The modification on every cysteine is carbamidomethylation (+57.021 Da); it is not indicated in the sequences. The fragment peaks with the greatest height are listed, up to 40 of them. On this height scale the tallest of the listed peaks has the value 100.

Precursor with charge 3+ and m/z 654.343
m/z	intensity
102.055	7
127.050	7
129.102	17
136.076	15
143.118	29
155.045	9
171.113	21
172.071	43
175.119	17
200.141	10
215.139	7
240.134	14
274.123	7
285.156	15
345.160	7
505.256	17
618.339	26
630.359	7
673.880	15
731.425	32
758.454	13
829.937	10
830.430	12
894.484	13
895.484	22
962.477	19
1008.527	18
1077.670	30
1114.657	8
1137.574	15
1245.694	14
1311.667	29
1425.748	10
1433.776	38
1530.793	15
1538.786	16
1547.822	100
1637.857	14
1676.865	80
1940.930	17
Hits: {"GNLENSTMTAAIKDLQVR": "99%"}
Molecular formula: C81H141N25O29S
Calculated mass: 1960.0048 Da
Matched intensity: 52%
Precursor neutral mass: 1960.007 Da
Ions assigned:
* 175.119 = y1
* 630.359 = y5
* 758.454 = y6
* 1114.657 = y10
* 1245.694 = y11
* 673.880 = y12(2+)
* 1433.776 = y13
* 1547.822 = y14
* 1676.865 = y15
* 895.484 = y16(2+)
* 172.071 = b2
* 285.156 = b3
* 1530.793 = y14-NH3
* 829.937 = y15-H2O(2+)
* 830.430 = y15-NH3(2+)
* 155.045 = b2-NH3
* 102.055 = imm. E

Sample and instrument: The material is from Homo sapiens. Proteins were cut into peptides with trypsin. Mass spectrometer: Q Exactive Plus. The peak lists were processed by MaxQuant, which moves fragments of known charge to their 1+ m/z.